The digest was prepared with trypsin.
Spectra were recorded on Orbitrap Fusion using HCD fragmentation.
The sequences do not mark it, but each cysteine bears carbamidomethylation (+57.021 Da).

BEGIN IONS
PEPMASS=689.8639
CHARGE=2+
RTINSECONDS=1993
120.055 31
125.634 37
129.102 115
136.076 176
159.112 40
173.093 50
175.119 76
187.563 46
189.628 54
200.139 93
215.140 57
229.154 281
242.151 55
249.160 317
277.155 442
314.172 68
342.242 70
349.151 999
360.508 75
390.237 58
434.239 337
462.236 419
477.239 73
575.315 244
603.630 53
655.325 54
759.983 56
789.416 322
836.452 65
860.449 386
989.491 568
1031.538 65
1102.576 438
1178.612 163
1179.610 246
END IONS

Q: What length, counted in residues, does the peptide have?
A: It contains 12 residues.

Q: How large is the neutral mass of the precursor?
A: Evaluating 2 × (m/z − 1.00728) gives 1377.713 Da.

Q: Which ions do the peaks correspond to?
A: [(175.119, "y1"), (575.315, "y5"), (789.416, "y7"), (860.449, "y8"), (989.491, "y9"), (1102.576, "y10"), (277.155, "b2"), (390.237, "b3"), (249.160, "a2"), (314.172, "int. IEA"), (136.076, "immonium Y")]

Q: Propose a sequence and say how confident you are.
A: {"YLIEAVN[Deamidated]ASLER": 0.98}

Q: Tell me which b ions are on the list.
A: b2 and b3.

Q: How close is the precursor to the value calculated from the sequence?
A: Since the calculated m/z is 689.8643, the error works out to -0.5 ppm.

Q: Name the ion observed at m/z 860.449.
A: For m/z 860.449, the assignment is y8: the last 8 residues (AVNASLER), charge 1+.

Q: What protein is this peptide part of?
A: L-glyceraldehyde 3-phosphate reductase (gpr1, A0A0D8FWV0), residues 101 to 112.